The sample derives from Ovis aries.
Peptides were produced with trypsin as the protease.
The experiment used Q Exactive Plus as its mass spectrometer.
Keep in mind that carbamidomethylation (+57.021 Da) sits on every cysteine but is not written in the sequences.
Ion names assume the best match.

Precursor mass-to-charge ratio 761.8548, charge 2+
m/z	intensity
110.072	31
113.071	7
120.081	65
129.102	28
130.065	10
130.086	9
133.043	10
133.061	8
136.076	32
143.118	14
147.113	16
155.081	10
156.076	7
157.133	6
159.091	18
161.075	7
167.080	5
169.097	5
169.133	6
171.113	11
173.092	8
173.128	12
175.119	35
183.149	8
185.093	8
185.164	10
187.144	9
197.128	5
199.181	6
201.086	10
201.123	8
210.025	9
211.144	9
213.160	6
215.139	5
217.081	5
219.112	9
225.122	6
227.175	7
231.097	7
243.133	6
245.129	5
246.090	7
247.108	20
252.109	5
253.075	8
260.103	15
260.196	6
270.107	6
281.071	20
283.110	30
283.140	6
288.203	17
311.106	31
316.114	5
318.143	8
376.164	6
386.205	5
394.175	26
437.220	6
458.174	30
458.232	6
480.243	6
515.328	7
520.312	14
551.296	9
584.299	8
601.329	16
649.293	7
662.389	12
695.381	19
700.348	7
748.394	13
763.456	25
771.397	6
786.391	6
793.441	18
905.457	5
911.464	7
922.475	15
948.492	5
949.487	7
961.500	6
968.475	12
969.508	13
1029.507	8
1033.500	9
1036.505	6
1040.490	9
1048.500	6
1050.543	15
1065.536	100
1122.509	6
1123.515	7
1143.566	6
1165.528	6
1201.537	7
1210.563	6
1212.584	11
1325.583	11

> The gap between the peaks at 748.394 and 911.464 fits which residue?
The interval measures 163.070 and matches tyrosine (Y), residue mass 163.063.

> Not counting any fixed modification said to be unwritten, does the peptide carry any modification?
Yes. On the peptide: oxidation on M1.

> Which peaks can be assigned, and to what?
m/z 120.081: imm(F)
m/z 136.076: imm(Y)
m/z 175.119: y1
m/z 247.108: b2-CH4SO
m/z 283.110: a2
m/z 288.203: y2
m/z 311.106: b2
m/z 318.143: internal PGY
m/z 394.175: b3-CH4SO
m/z 458.174: b3
m/z 584.299: y5-NH3
m/z 601.329: y5
m/z 649.293: internal PGYFPS
m/z 748.394: y6
m/z 911.464: y7
m/z 968.475: y8
m/z 1048.500: y9-NH3
m/z 1065.536: y9

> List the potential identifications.
M[+15.9949]YFPGYFPSELR [confident]

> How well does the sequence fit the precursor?
Calculated m/z 761.8554 implies an error of -0.8 ppm.

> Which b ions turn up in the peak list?
b2 and b3.